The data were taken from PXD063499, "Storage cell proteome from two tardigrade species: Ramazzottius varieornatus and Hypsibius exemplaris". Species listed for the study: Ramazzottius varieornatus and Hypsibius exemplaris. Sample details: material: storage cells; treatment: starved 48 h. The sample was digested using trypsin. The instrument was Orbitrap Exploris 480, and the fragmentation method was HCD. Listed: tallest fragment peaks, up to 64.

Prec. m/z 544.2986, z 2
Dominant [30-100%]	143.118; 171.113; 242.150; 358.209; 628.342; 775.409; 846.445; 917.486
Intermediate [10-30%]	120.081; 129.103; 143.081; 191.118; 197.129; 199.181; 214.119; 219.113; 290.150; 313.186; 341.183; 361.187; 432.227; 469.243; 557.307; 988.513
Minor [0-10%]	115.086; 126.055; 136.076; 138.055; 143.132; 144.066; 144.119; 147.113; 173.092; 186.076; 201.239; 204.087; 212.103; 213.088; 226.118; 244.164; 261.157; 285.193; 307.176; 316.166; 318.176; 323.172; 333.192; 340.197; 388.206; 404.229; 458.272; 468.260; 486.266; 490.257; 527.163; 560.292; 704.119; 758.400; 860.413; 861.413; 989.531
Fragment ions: 147.11 is y1, 261.16 is y2, 358.21 is y3, 486.27 is y4, 557.31 is y5, 628.34 is y6, 775.41 is y7, 388.21 is y7(2+), 846.45 is y8, 917.49 is y9, 988.51 is y10, 171.11 is b2, 242.15 is b3, 313.19 is b4, 129.10 is y1-H2O, 340.20 is y3-H2O, 341.18 is y3-NH3, 468.26 is y4-H2O, 469.24 is y4-NH3, 143.12 is a2, 285.19 is a4, 115.09 is AA-CO internal, 143.08 is AA internal, 191.12 is AF-CO internal, 212.10 is PN internal, 214.12 is AAA internal, 219.11 is AF internal, 226.12 is QP internal, 290.15 is AAF internal, 361.19 is AAAF internal, 120.08 is Imm-F, 144.12 is a2 iso1
Best match: VAAAFAAQPNK
P(correct): 99%
Runners-up: nothing close
Modifications: none; Molecular formula: C49H78N14O14; Precursor mass error: +0.4 ppm; Matched intensity: 82%; Backbone bonds with an ion: 10 of 10; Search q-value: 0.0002; Protein match: Glycerol-3-phosphate dehydrogenase [NAD(+)] (RvY_17629-1, A0A1D1W2T2); Position in protein: 282-292; Organism: Ramazzottius varieornatus; Precursor neutral mass: 1086.583 Da; Residues the ladder does not order: none